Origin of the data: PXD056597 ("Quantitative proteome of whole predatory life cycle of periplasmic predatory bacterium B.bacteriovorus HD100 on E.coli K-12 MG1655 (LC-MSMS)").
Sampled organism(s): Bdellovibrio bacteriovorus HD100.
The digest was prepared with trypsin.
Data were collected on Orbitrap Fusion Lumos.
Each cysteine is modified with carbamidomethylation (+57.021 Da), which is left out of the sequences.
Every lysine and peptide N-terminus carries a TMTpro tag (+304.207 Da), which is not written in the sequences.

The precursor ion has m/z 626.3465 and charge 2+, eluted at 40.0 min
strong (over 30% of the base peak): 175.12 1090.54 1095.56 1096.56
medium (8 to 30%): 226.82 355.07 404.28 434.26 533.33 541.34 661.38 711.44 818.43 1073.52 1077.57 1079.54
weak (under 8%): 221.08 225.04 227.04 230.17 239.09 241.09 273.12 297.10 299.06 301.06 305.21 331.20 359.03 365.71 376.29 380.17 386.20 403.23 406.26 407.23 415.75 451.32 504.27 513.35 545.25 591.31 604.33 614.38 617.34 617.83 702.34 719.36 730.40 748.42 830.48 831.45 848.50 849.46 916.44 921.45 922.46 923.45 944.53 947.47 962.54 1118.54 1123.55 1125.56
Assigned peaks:
- y1, 175.12
- y2-17, 273.12
- intact tag, 305.21
- y3-17, 386.20
- y3, 403.23
- a1, 406.26
- b1, 434.26
- y4, 504.27
- b2, 533.33
- y5, 591.31
- precursor-18^2, 617.34
- precursor-17^2, 617.83
- b3, 661.38
- y6-17, 702.34
- y6, 719.36
- b4-18, 730.40
- b4, 748.42
- y7, 818.43
- b5-18, 831.45
- b5, 849.46
- b6-18, 944.53
- b6, 962.54
- b7, 1077.57
Likeliest peptide: EVQSTLDR (confidence 99%)
PTMs: only the fixed ones
Monoisotopic mass: 1250.6791 Da
Mass error: -0.5 ppm
Matched intensity: 31%
Backbone bonds with an ion: 7 of 7
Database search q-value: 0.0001
Neutral mass: 1250.678 Da
Stretches of unproven order: none